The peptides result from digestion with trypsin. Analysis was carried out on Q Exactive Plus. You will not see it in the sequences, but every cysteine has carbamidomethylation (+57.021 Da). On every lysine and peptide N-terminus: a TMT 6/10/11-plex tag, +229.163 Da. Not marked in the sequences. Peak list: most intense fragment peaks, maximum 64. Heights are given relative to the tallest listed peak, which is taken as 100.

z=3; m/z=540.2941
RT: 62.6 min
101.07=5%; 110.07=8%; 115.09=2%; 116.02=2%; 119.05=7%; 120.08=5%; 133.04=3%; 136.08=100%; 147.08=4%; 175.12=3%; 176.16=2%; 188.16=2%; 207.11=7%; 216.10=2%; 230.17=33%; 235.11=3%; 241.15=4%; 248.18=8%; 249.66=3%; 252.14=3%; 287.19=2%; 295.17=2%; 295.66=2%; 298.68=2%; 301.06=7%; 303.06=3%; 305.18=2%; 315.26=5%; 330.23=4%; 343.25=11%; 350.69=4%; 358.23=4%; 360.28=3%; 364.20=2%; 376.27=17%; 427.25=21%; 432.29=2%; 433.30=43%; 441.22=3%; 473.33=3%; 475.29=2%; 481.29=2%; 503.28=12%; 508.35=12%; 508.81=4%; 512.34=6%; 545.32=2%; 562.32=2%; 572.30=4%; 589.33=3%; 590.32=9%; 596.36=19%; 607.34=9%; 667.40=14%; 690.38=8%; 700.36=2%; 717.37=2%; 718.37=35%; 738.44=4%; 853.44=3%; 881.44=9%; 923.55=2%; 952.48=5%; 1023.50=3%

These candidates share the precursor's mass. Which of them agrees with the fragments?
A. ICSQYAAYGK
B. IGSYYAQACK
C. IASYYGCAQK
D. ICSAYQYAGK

Selected: A, ICSQYAAYGK. A count of matched b and y ions gives 12 for A, 3 for B, 2 for C and 7 for D.

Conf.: 99%
Identified fragments:
101.07 → imm(Q)
133.04 → imm(C(cam))
136.08 → imm(Y)
207.11 → int. YA-CO
216.10 → int. SQ
230.17 → whole tag
235.11 → int. YA
298.68 → y(3)²⁺
315.26 → a(1)
343.25 → b(1)
376.27 → y(1)
433.30 → y(2)
475.29 → a(2)
503.28 → b(2)
562.32 → a(3)
572.30 → b(3)-H2O
590.32 → b(3)
596.36 → y(3)
667.40 → y(4)
690.38 → a(4)
700.36 → b(4)-H2O
718.37 → b(4)
738.44 → y(5)
853.44 → a(5)
881.44 → b(5)
952.48 → b(6)